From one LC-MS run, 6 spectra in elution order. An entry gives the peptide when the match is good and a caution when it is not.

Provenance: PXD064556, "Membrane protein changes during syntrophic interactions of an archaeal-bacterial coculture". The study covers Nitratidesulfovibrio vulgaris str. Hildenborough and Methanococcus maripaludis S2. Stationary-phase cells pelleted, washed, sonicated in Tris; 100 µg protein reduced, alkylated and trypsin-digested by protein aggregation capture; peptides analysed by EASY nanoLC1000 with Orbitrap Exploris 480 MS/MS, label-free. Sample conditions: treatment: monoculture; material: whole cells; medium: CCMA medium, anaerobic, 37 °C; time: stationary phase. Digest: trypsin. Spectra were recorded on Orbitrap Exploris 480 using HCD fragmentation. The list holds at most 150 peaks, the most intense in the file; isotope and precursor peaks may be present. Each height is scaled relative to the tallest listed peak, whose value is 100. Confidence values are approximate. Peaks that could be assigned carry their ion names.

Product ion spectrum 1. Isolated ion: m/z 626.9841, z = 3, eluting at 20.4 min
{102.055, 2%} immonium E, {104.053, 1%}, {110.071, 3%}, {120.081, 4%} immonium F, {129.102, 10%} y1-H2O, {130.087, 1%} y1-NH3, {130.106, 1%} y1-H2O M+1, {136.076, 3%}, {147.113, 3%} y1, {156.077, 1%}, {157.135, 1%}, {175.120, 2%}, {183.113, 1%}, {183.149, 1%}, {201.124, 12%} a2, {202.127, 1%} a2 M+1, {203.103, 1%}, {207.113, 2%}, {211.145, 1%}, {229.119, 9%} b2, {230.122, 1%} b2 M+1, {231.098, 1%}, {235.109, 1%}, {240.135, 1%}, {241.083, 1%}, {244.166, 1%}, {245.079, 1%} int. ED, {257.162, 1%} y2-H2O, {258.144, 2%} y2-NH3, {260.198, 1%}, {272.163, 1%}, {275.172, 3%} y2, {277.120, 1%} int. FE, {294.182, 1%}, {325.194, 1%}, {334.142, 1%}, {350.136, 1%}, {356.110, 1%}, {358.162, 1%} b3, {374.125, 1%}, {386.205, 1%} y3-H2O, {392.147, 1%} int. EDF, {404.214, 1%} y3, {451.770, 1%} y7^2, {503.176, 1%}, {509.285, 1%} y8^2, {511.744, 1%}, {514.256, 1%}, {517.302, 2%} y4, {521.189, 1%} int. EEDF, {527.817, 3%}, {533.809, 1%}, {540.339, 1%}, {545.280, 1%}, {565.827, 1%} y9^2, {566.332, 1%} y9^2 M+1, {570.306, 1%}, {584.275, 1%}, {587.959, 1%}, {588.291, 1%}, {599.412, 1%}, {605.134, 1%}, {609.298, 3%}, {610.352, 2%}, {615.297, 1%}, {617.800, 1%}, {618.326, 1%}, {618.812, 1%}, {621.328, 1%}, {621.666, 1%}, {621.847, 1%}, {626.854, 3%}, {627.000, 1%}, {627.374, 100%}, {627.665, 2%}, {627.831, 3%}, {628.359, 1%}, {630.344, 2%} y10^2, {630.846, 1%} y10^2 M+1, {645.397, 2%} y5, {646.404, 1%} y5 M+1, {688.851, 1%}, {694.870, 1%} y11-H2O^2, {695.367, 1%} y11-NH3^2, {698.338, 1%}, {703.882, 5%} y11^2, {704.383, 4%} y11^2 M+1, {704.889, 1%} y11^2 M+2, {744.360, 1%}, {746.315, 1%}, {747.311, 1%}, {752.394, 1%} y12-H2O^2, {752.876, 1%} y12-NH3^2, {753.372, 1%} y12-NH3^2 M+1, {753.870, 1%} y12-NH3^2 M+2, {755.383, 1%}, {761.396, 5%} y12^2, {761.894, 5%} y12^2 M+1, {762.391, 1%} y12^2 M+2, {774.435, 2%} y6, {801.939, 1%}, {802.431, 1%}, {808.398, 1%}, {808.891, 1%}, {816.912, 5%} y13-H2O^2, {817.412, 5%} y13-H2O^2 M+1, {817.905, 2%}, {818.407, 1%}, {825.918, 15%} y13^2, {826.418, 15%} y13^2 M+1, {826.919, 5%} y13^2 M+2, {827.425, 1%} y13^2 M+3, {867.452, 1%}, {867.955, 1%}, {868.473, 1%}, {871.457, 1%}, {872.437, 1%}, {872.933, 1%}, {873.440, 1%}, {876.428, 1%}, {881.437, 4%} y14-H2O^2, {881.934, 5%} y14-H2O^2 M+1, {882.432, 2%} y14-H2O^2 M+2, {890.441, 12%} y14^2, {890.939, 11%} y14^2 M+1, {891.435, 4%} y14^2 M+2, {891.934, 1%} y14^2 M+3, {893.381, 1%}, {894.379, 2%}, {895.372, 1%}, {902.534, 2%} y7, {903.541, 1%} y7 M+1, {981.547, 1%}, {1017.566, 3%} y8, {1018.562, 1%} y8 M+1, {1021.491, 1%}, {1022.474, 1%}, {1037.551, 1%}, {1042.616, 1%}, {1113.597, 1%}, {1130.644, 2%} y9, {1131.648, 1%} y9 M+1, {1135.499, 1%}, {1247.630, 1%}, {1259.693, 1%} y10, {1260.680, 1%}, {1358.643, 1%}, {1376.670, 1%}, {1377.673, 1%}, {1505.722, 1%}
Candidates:
  VEEDFELDKEKLEQK, 0.99
Theoretical neutral mass: 1877.9258 Da | Mass error: +2.5 ppm | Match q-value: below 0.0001

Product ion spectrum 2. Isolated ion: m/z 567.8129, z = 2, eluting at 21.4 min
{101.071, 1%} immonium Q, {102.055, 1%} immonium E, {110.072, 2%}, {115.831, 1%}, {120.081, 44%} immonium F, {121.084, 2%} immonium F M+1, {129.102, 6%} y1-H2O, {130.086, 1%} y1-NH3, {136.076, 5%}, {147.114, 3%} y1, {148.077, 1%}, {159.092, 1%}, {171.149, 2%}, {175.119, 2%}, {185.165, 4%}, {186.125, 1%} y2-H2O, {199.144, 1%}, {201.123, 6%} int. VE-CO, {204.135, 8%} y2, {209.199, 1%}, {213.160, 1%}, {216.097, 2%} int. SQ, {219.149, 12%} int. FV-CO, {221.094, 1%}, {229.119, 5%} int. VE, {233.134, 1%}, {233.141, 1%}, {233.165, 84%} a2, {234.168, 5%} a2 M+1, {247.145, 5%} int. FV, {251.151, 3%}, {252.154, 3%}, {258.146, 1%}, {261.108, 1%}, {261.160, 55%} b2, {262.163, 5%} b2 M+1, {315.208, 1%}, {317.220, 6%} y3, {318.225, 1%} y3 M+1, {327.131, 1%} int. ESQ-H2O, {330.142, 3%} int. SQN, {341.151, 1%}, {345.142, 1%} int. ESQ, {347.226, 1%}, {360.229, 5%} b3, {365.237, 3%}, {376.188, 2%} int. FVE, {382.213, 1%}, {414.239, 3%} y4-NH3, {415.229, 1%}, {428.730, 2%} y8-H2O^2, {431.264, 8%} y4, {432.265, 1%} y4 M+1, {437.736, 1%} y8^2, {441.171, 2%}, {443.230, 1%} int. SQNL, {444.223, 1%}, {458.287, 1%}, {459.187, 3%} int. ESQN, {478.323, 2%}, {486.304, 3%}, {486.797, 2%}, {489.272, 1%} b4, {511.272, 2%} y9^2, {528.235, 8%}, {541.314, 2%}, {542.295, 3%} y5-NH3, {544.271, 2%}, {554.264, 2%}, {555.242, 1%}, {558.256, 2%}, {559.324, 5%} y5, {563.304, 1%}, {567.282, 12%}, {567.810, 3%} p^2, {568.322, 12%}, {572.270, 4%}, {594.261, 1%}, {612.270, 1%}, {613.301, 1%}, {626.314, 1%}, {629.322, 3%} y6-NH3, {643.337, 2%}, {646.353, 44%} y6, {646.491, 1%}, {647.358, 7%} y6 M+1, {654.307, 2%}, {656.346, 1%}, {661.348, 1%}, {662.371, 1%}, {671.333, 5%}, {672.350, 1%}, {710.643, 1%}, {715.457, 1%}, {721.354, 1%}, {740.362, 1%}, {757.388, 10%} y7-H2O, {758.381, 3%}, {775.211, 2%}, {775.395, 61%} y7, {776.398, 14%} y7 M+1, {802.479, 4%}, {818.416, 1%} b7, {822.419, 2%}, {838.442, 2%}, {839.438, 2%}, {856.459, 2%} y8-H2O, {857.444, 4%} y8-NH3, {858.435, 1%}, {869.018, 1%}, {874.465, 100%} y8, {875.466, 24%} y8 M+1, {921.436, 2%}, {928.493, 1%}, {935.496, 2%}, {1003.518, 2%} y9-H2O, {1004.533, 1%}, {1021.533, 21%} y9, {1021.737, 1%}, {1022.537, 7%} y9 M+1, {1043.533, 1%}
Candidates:
  LFVESQNLGK, 0.99
Theoretical neutral mass: 1133.6081 Da | Mass error: +2.8 ppm | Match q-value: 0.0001

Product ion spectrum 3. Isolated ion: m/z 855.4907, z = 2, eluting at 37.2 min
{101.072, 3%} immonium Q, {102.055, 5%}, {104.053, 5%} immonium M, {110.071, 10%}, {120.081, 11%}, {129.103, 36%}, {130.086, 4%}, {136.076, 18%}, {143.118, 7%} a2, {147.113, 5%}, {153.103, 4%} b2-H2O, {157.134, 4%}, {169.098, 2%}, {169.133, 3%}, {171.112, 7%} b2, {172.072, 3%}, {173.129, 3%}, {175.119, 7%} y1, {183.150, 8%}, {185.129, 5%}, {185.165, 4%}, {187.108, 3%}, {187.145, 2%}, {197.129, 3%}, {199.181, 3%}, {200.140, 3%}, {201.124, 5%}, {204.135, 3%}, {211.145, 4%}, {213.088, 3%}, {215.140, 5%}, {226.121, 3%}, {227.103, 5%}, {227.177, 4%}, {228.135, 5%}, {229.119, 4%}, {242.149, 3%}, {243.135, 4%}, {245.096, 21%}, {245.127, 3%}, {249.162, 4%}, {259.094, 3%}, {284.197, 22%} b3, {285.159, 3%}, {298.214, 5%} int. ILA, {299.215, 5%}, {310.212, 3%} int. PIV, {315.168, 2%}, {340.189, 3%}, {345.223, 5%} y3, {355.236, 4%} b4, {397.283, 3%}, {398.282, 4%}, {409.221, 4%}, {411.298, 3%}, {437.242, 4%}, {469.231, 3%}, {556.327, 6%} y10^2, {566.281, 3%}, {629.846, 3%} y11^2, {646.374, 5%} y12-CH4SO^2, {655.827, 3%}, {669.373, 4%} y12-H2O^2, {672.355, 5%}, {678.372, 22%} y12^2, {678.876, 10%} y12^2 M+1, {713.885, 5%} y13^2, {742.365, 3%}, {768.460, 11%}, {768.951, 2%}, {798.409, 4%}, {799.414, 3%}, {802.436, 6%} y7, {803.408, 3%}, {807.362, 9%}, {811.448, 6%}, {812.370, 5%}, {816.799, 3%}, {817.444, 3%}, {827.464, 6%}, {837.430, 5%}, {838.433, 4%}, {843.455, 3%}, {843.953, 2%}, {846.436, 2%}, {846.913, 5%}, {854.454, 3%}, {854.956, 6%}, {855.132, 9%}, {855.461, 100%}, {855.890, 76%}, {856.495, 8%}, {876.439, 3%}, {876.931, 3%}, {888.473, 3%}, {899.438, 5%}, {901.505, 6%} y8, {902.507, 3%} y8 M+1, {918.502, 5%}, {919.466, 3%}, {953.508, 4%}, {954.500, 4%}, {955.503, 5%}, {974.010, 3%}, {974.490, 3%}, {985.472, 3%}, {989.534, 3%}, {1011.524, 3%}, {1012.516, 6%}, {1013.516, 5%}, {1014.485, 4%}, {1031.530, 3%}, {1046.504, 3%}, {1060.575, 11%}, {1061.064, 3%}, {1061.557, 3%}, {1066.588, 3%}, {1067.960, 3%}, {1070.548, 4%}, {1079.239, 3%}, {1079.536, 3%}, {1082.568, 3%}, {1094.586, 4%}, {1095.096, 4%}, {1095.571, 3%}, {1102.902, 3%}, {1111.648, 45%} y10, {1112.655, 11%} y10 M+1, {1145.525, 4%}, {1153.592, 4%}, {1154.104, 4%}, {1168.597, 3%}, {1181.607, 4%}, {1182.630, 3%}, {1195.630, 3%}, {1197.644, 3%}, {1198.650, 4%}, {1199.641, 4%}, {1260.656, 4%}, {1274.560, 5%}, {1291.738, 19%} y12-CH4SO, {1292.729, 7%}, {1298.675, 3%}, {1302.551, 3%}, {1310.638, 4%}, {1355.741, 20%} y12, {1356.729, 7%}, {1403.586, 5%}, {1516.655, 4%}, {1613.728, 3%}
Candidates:
  GILAPM(ox)PIVTQLDGLR, 0.50
  GLLAPM(ox)PIVTQLDGLR, 0.50
Leucine and isoleucine cannot be told apart here.

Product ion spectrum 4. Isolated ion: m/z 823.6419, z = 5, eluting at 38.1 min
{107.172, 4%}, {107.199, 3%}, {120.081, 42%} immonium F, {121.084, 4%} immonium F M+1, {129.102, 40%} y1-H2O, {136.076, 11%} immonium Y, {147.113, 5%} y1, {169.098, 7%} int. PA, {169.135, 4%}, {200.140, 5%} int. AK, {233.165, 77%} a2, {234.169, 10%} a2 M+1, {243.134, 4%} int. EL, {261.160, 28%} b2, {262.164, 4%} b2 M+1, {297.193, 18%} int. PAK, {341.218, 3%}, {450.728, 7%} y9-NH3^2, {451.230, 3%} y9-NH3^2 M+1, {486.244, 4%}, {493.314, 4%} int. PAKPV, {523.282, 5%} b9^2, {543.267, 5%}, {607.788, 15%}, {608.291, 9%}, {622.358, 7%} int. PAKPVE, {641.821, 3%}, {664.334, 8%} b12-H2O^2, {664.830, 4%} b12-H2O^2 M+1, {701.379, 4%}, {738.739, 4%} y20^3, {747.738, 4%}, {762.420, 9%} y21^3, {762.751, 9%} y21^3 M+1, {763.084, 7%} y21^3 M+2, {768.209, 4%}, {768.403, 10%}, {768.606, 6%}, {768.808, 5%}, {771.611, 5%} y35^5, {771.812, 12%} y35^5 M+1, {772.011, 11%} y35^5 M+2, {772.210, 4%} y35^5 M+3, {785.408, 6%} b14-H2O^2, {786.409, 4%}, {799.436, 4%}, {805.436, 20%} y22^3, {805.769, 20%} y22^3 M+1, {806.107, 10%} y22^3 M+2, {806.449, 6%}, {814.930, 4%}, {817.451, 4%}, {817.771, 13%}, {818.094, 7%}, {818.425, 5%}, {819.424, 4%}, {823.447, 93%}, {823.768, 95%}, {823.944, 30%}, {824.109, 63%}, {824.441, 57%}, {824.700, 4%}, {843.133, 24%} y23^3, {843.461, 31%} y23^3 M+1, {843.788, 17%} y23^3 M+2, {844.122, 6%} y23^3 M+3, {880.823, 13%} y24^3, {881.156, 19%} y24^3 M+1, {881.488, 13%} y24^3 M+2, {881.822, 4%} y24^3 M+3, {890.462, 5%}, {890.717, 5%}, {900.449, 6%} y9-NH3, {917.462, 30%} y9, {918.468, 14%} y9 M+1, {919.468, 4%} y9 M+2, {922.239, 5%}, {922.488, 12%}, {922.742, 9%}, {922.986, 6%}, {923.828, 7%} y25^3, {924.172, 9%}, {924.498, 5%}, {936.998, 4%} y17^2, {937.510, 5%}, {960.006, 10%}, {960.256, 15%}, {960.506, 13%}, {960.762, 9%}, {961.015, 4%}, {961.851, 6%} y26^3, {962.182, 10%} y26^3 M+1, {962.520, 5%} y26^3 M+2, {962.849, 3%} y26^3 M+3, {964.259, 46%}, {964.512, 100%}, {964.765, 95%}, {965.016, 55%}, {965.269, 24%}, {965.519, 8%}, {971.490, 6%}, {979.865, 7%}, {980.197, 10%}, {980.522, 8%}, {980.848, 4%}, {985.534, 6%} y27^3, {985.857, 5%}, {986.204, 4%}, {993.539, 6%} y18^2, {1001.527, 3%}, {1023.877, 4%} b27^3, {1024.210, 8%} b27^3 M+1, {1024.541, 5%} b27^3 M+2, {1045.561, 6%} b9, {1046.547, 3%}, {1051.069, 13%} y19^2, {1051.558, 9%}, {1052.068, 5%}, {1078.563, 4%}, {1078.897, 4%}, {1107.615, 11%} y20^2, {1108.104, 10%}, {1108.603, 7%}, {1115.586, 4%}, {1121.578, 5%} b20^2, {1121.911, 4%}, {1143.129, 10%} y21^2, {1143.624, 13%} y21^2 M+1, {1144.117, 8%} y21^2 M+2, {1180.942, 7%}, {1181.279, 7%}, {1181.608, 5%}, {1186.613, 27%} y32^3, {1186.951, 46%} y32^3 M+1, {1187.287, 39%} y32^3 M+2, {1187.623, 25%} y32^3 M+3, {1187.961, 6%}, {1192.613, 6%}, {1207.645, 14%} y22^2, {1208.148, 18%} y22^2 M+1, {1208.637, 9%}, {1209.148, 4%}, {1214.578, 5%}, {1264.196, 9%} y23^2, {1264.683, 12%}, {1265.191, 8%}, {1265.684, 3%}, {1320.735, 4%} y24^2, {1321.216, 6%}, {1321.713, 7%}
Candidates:
  LFPAKPVEYDANELLEALDLNKETLNKKPTELSGGEK, 0.99
Theoretical neutral mass: 4113.1522 Da | Mass error: +5.1 ppm | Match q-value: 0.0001

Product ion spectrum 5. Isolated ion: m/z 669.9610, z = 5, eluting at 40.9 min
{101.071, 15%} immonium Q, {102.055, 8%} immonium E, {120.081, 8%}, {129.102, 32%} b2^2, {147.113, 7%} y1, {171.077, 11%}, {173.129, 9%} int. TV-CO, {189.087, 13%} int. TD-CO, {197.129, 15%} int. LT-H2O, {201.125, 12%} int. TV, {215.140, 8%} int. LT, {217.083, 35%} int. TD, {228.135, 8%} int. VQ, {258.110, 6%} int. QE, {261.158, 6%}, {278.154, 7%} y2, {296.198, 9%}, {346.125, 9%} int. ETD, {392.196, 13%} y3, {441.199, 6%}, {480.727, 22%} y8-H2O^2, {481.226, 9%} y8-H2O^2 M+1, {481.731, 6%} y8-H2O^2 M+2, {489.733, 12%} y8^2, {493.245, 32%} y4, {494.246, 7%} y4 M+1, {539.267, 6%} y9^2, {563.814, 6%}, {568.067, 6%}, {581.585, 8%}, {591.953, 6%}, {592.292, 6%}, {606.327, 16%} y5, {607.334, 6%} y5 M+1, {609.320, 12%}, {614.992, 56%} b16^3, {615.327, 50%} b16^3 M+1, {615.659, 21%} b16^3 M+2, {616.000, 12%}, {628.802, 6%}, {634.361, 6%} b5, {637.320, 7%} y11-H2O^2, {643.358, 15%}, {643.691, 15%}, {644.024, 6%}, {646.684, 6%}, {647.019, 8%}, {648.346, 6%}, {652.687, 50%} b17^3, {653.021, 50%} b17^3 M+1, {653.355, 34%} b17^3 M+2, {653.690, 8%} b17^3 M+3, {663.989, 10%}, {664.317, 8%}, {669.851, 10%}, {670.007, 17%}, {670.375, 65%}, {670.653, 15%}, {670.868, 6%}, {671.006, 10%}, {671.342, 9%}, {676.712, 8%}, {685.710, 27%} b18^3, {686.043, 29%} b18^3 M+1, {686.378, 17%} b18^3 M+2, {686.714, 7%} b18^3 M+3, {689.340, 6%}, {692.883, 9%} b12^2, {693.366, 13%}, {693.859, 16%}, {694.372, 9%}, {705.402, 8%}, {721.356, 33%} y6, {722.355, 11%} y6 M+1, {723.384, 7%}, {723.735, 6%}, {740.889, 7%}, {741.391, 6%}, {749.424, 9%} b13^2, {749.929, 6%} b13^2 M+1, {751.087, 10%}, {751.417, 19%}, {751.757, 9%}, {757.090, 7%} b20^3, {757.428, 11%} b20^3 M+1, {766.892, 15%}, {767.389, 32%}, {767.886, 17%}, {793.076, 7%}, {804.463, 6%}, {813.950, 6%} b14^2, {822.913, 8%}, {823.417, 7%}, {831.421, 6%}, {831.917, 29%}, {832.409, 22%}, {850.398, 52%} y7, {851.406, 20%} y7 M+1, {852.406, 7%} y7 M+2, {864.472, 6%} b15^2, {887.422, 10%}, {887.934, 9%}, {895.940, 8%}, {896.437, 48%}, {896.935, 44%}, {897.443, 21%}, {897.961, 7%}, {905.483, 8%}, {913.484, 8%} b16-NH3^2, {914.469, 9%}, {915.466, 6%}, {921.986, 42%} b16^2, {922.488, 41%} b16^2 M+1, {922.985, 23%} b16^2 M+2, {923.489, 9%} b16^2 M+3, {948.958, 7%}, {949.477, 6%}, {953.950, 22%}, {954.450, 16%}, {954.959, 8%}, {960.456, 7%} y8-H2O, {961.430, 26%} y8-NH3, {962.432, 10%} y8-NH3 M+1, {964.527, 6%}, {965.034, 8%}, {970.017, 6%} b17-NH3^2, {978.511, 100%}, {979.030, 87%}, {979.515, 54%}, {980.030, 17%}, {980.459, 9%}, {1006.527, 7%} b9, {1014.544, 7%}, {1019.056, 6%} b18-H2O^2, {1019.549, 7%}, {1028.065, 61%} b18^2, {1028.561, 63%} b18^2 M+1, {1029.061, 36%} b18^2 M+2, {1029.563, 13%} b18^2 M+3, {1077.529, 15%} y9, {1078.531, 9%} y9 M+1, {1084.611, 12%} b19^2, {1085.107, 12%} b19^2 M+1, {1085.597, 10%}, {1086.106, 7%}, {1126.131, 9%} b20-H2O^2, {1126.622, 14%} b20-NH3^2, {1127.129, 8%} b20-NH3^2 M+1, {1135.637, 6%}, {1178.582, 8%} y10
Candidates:
  KKDVYSGLDKHLIETDLVLTVQEDITNMK, 0.99
Theoretical neutral mass: 3344.7538 Da | Mass error: +4.4 ppm | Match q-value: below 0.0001

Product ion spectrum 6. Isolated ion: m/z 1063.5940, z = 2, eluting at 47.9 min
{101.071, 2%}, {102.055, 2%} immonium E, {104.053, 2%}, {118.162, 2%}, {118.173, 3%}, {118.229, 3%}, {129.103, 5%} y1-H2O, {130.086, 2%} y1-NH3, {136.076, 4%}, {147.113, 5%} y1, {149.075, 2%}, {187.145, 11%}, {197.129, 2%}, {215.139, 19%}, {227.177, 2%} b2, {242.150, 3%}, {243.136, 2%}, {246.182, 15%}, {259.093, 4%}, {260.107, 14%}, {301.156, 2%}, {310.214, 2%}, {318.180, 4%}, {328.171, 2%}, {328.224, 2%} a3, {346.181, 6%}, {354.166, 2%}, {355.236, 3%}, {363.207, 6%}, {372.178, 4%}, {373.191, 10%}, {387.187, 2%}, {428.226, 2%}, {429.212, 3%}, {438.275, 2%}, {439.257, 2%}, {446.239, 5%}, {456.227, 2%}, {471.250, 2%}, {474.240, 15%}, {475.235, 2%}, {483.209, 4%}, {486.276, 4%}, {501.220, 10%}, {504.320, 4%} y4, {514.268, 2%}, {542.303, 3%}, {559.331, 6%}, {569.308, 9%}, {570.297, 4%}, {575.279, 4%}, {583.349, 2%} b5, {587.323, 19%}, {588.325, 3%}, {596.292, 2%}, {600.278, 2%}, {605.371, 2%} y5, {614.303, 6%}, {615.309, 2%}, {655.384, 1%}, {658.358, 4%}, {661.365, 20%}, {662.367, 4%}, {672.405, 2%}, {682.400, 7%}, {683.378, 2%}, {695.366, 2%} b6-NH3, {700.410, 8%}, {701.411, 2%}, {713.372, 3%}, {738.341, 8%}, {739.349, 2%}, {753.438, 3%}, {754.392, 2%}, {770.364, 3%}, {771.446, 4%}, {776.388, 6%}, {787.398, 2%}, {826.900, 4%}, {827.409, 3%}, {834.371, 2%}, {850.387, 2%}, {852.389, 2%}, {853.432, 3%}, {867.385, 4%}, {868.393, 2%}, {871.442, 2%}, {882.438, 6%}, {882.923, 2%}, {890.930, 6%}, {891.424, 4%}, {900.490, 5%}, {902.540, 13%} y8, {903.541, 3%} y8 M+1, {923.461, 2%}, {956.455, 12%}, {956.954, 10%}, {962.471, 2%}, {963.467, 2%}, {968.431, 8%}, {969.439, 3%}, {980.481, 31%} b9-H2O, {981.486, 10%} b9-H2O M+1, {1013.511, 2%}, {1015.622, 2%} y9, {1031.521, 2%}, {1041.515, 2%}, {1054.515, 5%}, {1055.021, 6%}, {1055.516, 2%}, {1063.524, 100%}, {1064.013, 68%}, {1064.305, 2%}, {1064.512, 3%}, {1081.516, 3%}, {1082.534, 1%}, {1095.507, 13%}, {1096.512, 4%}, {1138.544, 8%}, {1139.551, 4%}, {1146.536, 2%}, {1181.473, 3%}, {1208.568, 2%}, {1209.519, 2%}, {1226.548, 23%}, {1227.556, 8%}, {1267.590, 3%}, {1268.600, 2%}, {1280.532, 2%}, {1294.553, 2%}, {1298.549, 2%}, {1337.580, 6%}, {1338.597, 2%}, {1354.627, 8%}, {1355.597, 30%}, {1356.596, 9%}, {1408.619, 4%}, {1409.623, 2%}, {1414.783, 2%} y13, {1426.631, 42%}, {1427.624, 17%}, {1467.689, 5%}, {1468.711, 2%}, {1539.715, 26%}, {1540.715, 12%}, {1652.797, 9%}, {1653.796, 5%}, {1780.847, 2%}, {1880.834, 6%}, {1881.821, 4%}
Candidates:
  LIENLENGDLIPSLTPLFK, 0.60
Further peaks fit a co-eluting peptide: TLMQLLAEMDGFDSRGDVK/2 at m/z 1063.53, with b2 215.139, y2 246.182, b3 346.181, b4 474.240, b5 587.323, y6 661.365, b6 700.410, b7 771.446, y7 776.388, b8 900.490, y8 923.461, b9 1031.521, y10 1095.507, y11 1226.548, y12 1355.597, y13 1426.631, y14 1539.715, y15 1652.797, y16 1780.847